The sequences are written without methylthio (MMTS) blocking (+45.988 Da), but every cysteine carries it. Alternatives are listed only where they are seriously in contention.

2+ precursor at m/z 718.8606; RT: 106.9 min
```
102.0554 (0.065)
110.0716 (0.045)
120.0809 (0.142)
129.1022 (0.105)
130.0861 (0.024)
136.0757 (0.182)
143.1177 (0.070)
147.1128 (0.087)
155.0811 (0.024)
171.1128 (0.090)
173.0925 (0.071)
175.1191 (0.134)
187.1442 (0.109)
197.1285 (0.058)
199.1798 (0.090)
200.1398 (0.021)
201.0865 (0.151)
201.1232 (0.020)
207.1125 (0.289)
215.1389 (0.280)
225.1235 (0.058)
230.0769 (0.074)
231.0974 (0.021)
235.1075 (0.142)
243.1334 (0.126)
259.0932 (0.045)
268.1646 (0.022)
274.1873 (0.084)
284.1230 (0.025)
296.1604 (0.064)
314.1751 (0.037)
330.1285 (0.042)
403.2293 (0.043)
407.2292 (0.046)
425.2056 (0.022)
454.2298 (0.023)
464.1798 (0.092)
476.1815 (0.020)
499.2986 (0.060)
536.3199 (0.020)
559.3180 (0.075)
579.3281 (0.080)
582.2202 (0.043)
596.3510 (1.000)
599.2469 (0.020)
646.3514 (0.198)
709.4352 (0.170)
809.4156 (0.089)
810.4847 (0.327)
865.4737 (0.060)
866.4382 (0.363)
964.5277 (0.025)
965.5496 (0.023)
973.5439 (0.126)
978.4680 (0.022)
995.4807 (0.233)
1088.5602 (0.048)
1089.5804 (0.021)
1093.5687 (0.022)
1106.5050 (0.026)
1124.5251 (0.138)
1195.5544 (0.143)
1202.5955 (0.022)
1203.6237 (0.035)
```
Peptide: SFNDYTLPPNIR, near certain, 99%
Formula: C65H97N17O20; Share of listed intensity explained: 52%; Bond coverage: 8 of 11; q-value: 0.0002; Protein match: Uncharacterized protein YMR160W (YMR160W, Q03823); Organism: Saccharomyces cerevisiae; Observed mass: 1435.707 Da; Residues the ladder does not order: S1-F2, P9-I11
Fragment ions: 596.35 y5, 810.48 y7, 207.11 a2, 215.14 internal-TL, 136.08 imm Y, 709.44 y6, 120.08 imm F, 235.11 b2, 175.12 y1, 973.54 y8, 187.14 internal-TL-CO, 464.18 b4, 579.33 y5-NH3, 230.08 internal-ND, 499.30 y4, 197.13 internal-TL-H2O, 1088.56 y9

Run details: Source species: Saccharomyces cerevisiae. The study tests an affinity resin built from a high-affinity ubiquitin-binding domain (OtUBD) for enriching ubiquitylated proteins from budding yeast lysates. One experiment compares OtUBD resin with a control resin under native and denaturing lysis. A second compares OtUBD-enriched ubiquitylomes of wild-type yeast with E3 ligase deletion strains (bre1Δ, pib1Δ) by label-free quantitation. Experimental condition: material: whole cell lysate, affinity pulldown eluate; medium: YPD; time: mid-exponential phase. The sample was digested using trypsin. Instrument for these spectra: Q Exactive.